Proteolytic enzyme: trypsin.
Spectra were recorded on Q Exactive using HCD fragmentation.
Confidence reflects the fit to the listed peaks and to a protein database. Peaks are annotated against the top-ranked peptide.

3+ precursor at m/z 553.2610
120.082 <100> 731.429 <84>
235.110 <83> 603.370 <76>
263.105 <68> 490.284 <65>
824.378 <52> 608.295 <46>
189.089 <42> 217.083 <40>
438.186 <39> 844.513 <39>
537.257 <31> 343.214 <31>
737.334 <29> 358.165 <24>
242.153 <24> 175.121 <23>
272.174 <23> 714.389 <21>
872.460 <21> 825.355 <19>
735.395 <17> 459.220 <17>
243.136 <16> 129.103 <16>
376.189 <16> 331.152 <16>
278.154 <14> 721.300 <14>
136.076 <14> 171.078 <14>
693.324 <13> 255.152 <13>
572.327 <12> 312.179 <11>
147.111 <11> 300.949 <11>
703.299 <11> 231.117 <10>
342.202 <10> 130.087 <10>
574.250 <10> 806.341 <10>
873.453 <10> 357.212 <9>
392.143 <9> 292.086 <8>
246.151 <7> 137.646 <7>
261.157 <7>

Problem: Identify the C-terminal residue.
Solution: Residue: lysine (K).

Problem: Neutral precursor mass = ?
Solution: Evaluating 3 × (m/z − 1.00728) gives 1656.761 Da.

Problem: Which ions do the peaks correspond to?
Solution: 147.11 y1+, 278.15 y2+, 438.19 y3+, 537.26 y4+, 608.30 y5+, 737.33 y6+, 824.38 y7+, 217.08 b2+, 721.30 b6+, 129.10 y1-H2O+, 130.09 y1-NH3+, 806.34 y7-H2O+, 703.30 b6-H2O+, 189.09 a2+, 358.17 int(LED), 376.19 int(DFL), 120.08 Imm-F

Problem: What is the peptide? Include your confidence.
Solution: SELEDFLSEAVC[Carbamidomethyl]MK
Probability correct: 99%